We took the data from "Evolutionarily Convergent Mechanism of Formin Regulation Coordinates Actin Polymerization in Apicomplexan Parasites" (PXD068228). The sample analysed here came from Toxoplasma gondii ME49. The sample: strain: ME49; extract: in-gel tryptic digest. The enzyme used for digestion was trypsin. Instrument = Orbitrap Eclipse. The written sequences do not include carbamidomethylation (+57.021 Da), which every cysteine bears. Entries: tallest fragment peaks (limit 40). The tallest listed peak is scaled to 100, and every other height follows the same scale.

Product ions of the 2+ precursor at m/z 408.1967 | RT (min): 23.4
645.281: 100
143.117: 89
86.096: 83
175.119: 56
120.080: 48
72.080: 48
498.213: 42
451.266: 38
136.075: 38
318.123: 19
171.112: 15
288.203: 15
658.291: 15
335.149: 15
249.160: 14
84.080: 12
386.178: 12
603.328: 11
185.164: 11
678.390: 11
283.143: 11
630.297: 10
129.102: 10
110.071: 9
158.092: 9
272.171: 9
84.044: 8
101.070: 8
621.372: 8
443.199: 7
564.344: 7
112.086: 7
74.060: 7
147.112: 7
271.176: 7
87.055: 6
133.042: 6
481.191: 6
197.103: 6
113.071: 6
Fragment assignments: 175.119 (y1 +R) | 272.171 (y2 +P) | 645.281 (y5 +EED) | 171.112 (b2 +LG) | 158.092 (y1-NH3) | 143.117 (a2) | 84.044 (immonium E-H2O) | 86.096 (immonium L/I) | 112.086 (immonium R-NH3)
Peptide call: LGEEDPR
Confidence: 0.70
Precursor neutral mass: 814.379 Da
Likely co-fragmented peptide: GRGDGTGGLYIR, charge 3, m/z 407.88; its peaks: 288.203 (y2) | 386.178 (b4) | 443.199 (b5) | 451.266 (y3) | 621.372 (y5) | 658.291 (b8) | 678.390 (y6)